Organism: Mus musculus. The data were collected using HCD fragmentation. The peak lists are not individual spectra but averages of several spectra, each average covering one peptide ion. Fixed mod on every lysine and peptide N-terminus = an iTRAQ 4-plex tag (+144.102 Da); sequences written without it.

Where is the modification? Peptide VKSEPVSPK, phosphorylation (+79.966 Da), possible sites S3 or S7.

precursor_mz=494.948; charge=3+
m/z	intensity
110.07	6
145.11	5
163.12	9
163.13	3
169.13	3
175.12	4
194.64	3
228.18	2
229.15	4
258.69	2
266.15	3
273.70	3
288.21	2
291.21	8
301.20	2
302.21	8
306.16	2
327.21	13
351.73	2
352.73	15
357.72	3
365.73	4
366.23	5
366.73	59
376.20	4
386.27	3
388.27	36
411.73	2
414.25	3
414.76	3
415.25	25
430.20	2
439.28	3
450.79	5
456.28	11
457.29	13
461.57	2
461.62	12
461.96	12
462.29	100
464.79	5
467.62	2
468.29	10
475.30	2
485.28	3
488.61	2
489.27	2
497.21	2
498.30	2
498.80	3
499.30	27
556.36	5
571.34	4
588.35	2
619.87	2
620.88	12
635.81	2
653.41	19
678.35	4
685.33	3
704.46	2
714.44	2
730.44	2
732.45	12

Evidence: b4++ at 366.73, b5++ at 415.25 and b4 at 732.45. Fits S7. Does not fit S3. The answer is S7, corresponding to VKSEPVS(+79.97)PK.

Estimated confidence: near certain, 99%
Fragment assignments:
291.21: y1 +K
388.27: y2 +P
194.64: y2++
376.20: y5++ +PVS(+79.97)
258.69: b2++ +VK
302.21: b3++ +S
732.45: b4 +E
366.73: b4++
415.25: b5++ +P
464.79: b6++ +V
457.29: y3-H3PO4
229.15: y3-H3PO4++
556.36: y4-H3PO4
653.41: y5-H3PO4
327.21: y5-H3PO4++
571.34: y8-H3PO4++
714.44: b4-H2O
357.72: b4-H2O++
499.30: b7-H3PO4++
704.46: a4
462.29: precursor-H3PO4+++
489.27: precursor-NH3+++
145.11: cleaved tag